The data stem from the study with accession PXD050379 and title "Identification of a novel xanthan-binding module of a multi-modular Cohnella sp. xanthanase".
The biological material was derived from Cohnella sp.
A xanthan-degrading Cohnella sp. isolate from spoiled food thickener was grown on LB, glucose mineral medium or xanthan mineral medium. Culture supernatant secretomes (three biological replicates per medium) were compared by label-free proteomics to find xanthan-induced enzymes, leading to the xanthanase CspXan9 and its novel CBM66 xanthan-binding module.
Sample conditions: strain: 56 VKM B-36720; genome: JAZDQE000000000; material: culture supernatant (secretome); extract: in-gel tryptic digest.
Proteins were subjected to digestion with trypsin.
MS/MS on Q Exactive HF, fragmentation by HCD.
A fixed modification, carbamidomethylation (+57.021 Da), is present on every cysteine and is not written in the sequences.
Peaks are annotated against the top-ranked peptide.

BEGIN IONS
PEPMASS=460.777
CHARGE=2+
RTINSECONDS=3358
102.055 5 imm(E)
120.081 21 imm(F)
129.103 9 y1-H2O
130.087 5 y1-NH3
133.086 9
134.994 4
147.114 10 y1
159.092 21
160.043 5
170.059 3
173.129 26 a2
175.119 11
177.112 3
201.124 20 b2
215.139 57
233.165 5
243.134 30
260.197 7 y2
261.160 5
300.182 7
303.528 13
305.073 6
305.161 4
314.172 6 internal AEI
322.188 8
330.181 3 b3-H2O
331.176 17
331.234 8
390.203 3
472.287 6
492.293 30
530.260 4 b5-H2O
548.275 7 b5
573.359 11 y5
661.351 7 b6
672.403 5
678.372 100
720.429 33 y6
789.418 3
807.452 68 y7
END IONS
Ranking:
1. ISFAEILK (prob. 99%)
Modified residues: none
Monoisotopic mass: 919.5379 Da
Bonds covered: 6 of 7
Protein: S-layer family protein (DFP98_11051, A0A3D9JS13)
Order not fixed by the main ion series: A4-E5